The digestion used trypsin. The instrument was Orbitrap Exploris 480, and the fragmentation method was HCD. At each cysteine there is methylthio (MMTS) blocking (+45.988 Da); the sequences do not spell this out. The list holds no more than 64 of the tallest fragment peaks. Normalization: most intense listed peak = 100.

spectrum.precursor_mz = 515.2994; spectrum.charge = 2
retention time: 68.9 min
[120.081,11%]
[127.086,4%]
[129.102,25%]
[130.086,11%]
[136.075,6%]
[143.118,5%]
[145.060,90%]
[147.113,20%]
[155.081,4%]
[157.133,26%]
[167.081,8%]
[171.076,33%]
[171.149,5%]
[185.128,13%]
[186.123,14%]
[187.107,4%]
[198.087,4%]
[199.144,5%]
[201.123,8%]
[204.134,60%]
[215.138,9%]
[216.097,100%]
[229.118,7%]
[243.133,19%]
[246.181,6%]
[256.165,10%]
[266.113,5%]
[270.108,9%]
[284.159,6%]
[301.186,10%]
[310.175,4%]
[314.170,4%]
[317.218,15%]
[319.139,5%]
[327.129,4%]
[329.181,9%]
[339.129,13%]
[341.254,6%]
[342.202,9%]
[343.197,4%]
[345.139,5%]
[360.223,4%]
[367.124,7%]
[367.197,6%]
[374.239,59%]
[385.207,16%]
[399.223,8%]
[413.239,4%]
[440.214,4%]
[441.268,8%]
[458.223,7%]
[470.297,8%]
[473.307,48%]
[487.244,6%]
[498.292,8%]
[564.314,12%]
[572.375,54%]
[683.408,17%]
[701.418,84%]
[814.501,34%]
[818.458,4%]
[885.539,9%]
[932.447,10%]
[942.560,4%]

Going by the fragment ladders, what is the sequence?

The precursor is at m/z 515.2994, its charge is 2+, and its neutral mass is 1028.584 Da.

From the C-terminus, the y series, with water plus one proton (19.018) as its origin:
y1 147.113: +128.095 = K
y2 204.134: +57.021 = G
y3 317.218: +113.084 = L/I
y4 374.239: +57.021 = G
y5 473.307: +99.068 = V
y6 572.375: +99.068 = V
y7 701.418: +129.043 = E
y8 814.501: +113.083 = L/I
y9 885.539: +71.038 = A
y10 942.560: +57.021 = G
Mass difference, last y ion to MH+: 87.03 = S

Beginning at a proton (1.007), read the b ions from the N-terminus:
b2 145.060: +144.053 = a gap, perhaps G + S
b3 216.097: +71.037 = A
b4 329.181: +113.084 = L/I
b5 458.223: +129.042 = E

The matched sequence, SGALEVVGIGK, has a theoretical mass of 1028.587 Da. Note that the steps do not separate L from I.

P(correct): 0.99
Peaks accounted for: 216.097 is b3; 145.060 is b2; 701.418 is y7; 204.134 is y2; 374.239 is y4; 572.375 is y6; 473.307 is y5; 814.501 is y8; 157.133 is int AL-CO; 129.102 is y1-H2O; 147.113 is y1; 243.133 is int LE; 683.408 is y7-H2O; 385.207 is int EVVG; 317.218 is y3; 186.123 is y2-H2O; 185.128 is int AL; 130.086 is y1-NH3; 301.186 is a4; 256.165 is int VVG; 342.202 is int LEV; 329.181 is b4; 215.138 is int LE-CO; 885.539 is y9; 441.268 is int LEVV; 201.123 is int EV-CO; 458.223 is b5; 229.118 is int EV; 171.149 is int VV-CO; 199.144 is int VV; 942.560 is y10; 314.170 is int ALE; 440.214 is b5-H2O; 187.107 is y2-NH3; 198.087 is b3-H2O; 413.239 is int ALEV